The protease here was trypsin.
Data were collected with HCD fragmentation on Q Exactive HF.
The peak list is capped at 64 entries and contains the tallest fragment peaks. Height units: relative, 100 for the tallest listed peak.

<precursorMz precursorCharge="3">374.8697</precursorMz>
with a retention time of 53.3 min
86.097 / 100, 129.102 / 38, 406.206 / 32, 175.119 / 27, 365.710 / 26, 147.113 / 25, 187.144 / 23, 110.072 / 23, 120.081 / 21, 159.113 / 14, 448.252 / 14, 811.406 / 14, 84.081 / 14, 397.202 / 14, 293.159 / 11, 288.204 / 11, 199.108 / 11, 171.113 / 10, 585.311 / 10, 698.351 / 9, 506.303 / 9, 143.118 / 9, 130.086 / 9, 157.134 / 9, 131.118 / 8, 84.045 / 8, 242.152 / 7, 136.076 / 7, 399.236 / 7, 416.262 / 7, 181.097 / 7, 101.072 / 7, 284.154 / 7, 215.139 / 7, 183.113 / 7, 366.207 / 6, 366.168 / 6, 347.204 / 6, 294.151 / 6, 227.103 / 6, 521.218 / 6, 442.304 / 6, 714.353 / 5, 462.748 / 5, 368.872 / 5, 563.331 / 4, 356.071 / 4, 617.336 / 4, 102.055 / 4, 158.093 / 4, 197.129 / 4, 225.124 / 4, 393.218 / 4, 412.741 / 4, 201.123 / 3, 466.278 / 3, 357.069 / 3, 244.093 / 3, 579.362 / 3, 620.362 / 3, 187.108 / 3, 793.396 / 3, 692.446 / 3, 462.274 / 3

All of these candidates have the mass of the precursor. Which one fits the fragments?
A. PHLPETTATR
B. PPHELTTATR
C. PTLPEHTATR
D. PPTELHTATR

Best fit: C
Matching b and y ions: 3 for A, 3 for B, 10 for C and 5 for D.

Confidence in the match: almost certain
Assigned peaks: 84.05 [Imm-E-H2O], 86.10 [Imm-L/I], 102.06 [Imm-E], 110.07 [Imm-H], 158.09 [y(1)-NH3], 171.11 [a(2)], 175.12 [y(1)], 181.10 [b(2)-H2O], 187.14 [int. TL-CO], 197.13 [int. TL-H2O], 199.11 [b(2)], 215.14 [int. TL], 227.10 [int. PE], 284.15 [y(5)-H2O^2], 293.16 [y(5)^2], 347.20 [y(3)], 397.20 [y(7)-H2O^2], 406.21 [y(7)^2], 448.25 [y(4)], 462.75 [y(8)^2], 585.31 [y(5)], 714.35 [y(6)], 793.40 [y(7)-H2O], 811.41 [y(7)]